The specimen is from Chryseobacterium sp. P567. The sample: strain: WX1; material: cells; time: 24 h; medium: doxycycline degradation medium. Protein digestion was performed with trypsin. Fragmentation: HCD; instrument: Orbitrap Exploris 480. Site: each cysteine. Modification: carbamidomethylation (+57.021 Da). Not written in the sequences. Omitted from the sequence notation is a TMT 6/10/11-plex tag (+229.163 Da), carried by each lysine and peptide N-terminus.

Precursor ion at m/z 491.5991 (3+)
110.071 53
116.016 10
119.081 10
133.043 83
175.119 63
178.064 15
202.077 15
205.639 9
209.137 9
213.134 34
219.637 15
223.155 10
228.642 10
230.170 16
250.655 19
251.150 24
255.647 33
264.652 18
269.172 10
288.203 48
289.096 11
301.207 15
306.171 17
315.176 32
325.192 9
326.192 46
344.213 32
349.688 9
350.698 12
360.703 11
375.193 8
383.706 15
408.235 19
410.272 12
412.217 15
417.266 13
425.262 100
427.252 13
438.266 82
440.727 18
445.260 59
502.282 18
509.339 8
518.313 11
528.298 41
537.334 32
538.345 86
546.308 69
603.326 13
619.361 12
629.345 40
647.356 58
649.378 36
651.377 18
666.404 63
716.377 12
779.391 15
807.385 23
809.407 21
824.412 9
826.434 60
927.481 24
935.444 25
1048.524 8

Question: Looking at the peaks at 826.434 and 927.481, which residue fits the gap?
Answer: A residue mass of 101.048, that of threonine (T), matches the observed gap of 101.047.

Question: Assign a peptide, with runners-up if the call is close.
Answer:
- NTTTCQLHLR 99%

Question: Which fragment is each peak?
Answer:
110.071,imm(H)
133.043,imm(C(cam))
175.119,y1
213.134,y3^2
223.155,int. LH-28
230.170,cleaved tag
251.150,int. LH
288.203,y2
289.096,int. CQ
325.192,y5-17^2
344.213,b1
408.235,y3-17
417.266,a2
425.262,y3
427.252,b2-18
445.260,b2
518.313,a3
528.298,b3-18
538.345,y4
546.308,b3
619.361,a4
629.345,b4-18
647.356,b4
649.378,y5-17
666.404,y5
779.391,a5
807.385,b5
809.407,y6-17
826.434,y6
927.481,y7
935.444,b6
1048.524,b7

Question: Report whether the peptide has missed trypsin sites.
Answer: Missed sites: 0.

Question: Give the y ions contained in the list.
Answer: y1, y2, y3, y4, y5, y6 and y7.

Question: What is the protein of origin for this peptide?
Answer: Succinate dehydrogenase/fumarate reductase iron-sulfur subunit (EU348_04615, A0A411DJE8, Chryseobacterium indologenes), residues 80 to 89 (not unique: other genes encoding it, 1).

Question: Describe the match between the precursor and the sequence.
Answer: Against the calculated m/z of 491.5996, the error is -0.9 ppm.